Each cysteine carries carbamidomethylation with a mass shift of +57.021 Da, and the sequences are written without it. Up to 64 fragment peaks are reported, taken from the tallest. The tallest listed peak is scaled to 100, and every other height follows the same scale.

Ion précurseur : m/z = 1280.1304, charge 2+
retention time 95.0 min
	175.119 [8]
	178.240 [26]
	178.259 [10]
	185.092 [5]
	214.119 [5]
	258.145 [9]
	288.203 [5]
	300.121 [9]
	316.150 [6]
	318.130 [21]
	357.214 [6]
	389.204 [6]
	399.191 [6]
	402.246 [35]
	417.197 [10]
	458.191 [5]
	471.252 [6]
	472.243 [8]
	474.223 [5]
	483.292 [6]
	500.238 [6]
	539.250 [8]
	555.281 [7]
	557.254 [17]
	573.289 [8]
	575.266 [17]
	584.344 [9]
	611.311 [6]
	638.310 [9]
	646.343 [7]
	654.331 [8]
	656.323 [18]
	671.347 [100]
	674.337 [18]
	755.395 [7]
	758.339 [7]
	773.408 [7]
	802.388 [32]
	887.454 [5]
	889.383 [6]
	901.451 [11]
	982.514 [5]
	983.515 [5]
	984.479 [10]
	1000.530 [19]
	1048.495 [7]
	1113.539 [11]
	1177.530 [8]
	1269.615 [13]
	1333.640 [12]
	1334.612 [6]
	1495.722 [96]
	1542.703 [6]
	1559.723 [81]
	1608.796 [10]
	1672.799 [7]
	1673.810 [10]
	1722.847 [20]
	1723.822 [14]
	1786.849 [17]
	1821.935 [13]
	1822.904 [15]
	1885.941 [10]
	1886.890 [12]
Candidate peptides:
#1 TTDVTGVVNLPEGVEM[Oxidation]VMPGDNIR (0.99)
PTMs: oxidation on M16
Calculated mass: 2558.2356 Da
Mass error: +4.1 ppm
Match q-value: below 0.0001
Observed mass: 2558.246 Da
Order not fixed by the main ion series: T1-D3, T5-G6, P11-E12, G13-V14, P19-D21
Fragment annotation:
	175.119 [8] [y1]
	178.240 [26] [n/a]
	178.259 [10] [n/a]
	185.092 [5] [b2-H2O]
	214.119 [5] [int(VN)]
	258.145 [9] [int(VTG)]
	288.203 [5] [y2]
	300.121 [9] [b3-H2O]
	316.150 [6] [int(TDV)]
	318.130 [21] [b3]
	357.214 [6] [int(VTGV)]
	389.204 [6] [a4]
	399.191 [6] [b4-H2O]
	402.246 [35] [y3]
	417.197 [10] [b4]
	458.191 [5] [n/a]
	471.252 [6] [n/a]
	472.243 [8] [n/a]
	474.223 [5] [n/a]
	483.292 [6] [n/a]
	500.238 [6] [b5-H2O]
	539.250 [8] [n/a]
	555.281 [7] [n/a]
	557.254 [17] [b6-H2O]
	573.289 [8] [n/a]
	575.266 [17] [b6]
	584.344 [9] [n/a]
	611.311 [6] [n/a]
	638.310 [9] [n/a]
	646.343 [7] [a7]
	654.331 [8] [n/a]
	656.323 [18] [b7-H2O]
	671.347 [100] [y6]
	674.337 [18] [b7]
	755.395 [7] [b8-H2O]
	758.339 [7] [n/a]
	773.408 [7] [b8]
	802.388 [32] [y7]
	887.454 [5] [b9]
	889.383 [6] [n/a]
	901.451 [11] [y8]
	982.514 [5] [b10-H2O]
	983.515 [5] [b10-NH3]
	984.479 [10] [y18-NH3^2+]
	1000.530 [19] [b10]
	1048.495 [7] [y9]
	1113.539 [11] [y10-CH4SO]
	1177.530 [8] [y10]
	1269.615 [13] [n/a]
	1333.640 [12] [y12]
	1334.612 [6] [n/a]
	1495.722 [96] [y14-CH4SO]
	1542.703 [6] [y14-NH3]
	1559.723 [81] [y14]
	1608.796 [10] [y15-CH4SO]
	1672.799 [7] [y15]
	1673.810 [10] [y15 isotope]
	1722.847 [20] [y16-CH4SO]
	1723.822 [14] [n/a]
	1786.849 [17] [y16]
	1821.935 [13] [n/a]
	1822.904 [15] [n/a]
	1885.941 [10] [y17]
	1886.890 [12] [n/a]

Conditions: The biological material was derived from Moorella thermoacetica ATCC 39073. Experimental condition: strain: ATCC 39073. Cleaved with trypsin. Setup: Orbitrap Fusion Lumos, HCD.